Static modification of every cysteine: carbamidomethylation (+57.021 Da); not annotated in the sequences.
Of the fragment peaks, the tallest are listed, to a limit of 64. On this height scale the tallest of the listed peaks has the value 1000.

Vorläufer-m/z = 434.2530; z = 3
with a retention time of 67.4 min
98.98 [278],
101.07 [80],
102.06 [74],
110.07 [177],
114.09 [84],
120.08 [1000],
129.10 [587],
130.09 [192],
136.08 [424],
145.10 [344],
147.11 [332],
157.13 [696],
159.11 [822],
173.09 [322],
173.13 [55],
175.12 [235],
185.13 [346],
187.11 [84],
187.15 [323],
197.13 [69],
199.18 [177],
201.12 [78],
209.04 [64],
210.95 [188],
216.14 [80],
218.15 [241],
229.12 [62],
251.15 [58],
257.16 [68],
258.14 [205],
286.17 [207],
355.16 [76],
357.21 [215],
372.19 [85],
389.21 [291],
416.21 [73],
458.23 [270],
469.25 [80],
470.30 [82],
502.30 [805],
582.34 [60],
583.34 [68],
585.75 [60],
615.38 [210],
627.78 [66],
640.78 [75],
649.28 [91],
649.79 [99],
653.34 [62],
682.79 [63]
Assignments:
* 147.11 = y1 +K
* 389.21 = y3 +NQ
* 502.30 = y4 +I
* 615.38 = y5 +I
* 173.09 = b2 +TA
* 286.17 = b3 +L
* 357.21 = b4 +A
* 470.30 = b5 +I
* 129.10 = y1-H2O
* 130.09 = y1-NH3
* 257.16 = y2-H2O
* 258.14 = y2-NH3
* 372.19 = y3-NH3
* 145.10 = a2
* 101.07 = Q immonium
First choice: TALAIDTIINQK
Confidence: secure, 99%
Mods: none
Elemental formula: C57H101N15O19
Calculated monoisotopic mass: 1299.7398 Da
Backbone bonds with an ion: 8 of 11
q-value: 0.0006
Species: Nasonia vitripennis
Precursor neutral mass: 1299.737 Da

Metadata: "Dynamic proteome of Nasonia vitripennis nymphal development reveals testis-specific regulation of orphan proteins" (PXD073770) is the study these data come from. Taxon: Nasonia vitripennis. Protein digestion was performed with trypsin. Spectrometer: Q Exactive HF.